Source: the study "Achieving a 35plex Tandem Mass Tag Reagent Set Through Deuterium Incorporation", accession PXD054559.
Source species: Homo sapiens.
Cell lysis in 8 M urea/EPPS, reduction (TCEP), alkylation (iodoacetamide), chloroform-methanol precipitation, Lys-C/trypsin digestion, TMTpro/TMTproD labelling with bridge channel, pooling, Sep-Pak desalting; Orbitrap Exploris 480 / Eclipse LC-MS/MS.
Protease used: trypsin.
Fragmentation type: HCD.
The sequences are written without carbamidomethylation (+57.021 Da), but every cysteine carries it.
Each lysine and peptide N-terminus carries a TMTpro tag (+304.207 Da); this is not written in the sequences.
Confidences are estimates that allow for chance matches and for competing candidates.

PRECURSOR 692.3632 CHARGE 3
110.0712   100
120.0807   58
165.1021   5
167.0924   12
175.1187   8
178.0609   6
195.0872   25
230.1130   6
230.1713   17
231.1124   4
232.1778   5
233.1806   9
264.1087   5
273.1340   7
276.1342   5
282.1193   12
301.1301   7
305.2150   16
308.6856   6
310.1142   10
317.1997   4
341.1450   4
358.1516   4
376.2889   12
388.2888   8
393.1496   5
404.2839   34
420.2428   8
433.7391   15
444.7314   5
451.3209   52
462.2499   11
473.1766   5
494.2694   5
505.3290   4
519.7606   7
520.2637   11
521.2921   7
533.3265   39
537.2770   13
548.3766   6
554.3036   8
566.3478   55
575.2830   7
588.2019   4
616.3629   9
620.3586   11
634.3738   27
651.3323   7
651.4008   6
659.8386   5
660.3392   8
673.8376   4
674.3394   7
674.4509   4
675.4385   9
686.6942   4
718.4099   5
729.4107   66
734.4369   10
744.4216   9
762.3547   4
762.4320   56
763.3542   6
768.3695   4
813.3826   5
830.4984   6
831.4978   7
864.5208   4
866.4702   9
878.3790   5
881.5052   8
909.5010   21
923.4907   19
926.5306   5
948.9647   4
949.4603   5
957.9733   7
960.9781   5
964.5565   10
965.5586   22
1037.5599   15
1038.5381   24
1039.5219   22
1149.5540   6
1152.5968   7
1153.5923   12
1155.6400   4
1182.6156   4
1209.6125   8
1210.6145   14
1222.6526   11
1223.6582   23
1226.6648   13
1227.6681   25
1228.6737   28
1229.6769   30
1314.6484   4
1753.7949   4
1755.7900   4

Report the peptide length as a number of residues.
It contains 12 residues.

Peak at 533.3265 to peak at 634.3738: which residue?
With a residue mass of 101.0477, threonine (T) matches the gap of 101.0473.

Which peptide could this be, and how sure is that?
VETQFQN[Deamidated]GHYDK (confidence 99%)

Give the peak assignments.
[(451.3209, "y_1"), (566.3478, "y_2"), (729.4107, "y_3"), (866.4702, "y_4"), (433.7391, "y_4^2"), (923.4907, "y_5"), (462.2499, "y_5^2"), (519.7606, "y_6^2"), (404.2839, "b_1"), (533.3265, "b_2"), (634.3738, "b_3"), (762.4320, "b_4"), (909.5010, "b_5"), (1037.5599, "b_6"), (1152.5968, "b_7"), (1209.6125, "b_8"), (673.8376, "b_9^2"), (1149.5540, "y_7-NH3"), (575.2830, "y_7-NH3^2"), (616.3629, "b_3-H2O"), (744.4216, "b_4-H2O"), (376.2889, "a_1"), (505.3290, "a_2"), (734.4369, "a_4"), (881.5052, "a_5"), (167.0924, "internal GH-CO"), (195.0872, "internal GH"), (230.1130, "internal TQ"), (273.1340, "internal HY-CO"), (276.1342, "internal QF"), (301.1301, "internal HY"), (310.1142, "internal N[Deamidated]GH"), (358.1516, "internal GHY"), (473.1766, "internal N[Deamidated]GHY"), (110.0712, "immonium H"), (120.0807, "immonium F"), (305.2150, "whole tag")]

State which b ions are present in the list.
b1, b2, b3, b4, b5, b6, b7, b8 and b9.

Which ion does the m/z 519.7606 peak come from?
Peak at m/z 519.7606, assigned y_6^2: the last 6 residues (NGHYDK), charge 2+.

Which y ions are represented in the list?
y1, y2, y3, y4, y5 and y6.